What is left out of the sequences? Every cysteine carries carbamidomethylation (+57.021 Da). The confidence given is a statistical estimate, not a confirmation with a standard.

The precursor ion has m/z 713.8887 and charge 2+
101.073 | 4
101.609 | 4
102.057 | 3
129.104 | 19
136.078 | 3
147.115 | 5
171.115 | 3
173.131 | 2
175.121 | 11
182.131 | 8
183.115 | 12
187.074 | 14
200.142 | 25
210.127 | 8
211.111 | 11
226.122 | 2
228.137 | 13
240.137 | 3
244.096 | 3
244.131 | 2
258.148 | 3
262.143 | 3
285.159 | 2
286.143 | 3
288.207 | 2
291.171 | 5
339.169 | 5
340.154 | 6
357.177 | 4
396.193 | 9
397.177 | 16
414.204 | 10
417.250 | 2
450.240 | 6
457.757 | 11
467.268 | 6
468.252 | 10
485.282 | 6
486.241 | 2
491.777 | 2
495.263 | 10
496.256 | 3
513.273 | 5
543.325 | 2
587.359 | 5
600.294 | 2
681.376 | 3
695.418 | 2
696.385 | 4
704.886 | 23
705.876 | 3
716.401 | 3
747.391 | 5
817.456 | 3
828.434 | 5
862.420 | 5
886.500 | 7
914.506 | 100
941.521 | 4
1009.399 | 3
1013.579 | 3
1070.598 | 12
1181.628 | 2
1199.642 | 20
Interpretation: QVEGVPTEAVIER
Estimated confidence: very high
Other candidates: none found
Chemical formula: C61H103N17O22 | Monoisotopic mass: 1425.7464 Da | Precursor mass error: +11.5 ppm | Backbone bonds with an ion: 9 of 12 | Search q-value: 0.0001 | Protein: Class I SAM-dependent methyltransferase (RAK27_16390, A0AAW9JX71) | Organism: Carnobacterium maltaromaticum | Observed mass: 1425.763 Da
Fragment assignments: 101.073 -> a1, 102.057 -> immonium E, 171.115 -> int AV, 175.121 -> y1, 187.074 -> int EG, 200.142 -> a2, 210.127 -> b2-H2O, 211.111 -> b2-NH3, 228.137 -> b2, 286.143 -> int VEG, 339.169 -> b3-H2O, 340.154 -> b3-NH3, 357.177 -> b3, 396.193 -> b4-H2O, 397.177 -> b4-NH3, 414.204 -> b4, 417.250 -> y3, 457.757 -> y8 2+, 485.282 -> a5, 495.263 -> b5-H2O, 513.273 -> b5, 587.359 -> y5, 704.886 -> parent-H2O 2+, 716.401 -> y6, 817.456 -> y7, 914.506 -> y8, 1013.579 -> y9, 1070.598 -> y10, 1181.628 -> y11-H2O, 1199.642 -> y11

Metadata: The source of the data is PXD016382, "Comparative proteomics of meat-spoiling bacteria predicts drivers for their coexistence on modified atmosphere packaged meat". Recorded for this sample: material: bacterial cells; medium: meat simulation medium; time: exponential growth phase. Cleavage enzyme: trypsin. The fragmentation method was HCD, and the measurements were made on Q Exactive HF-X.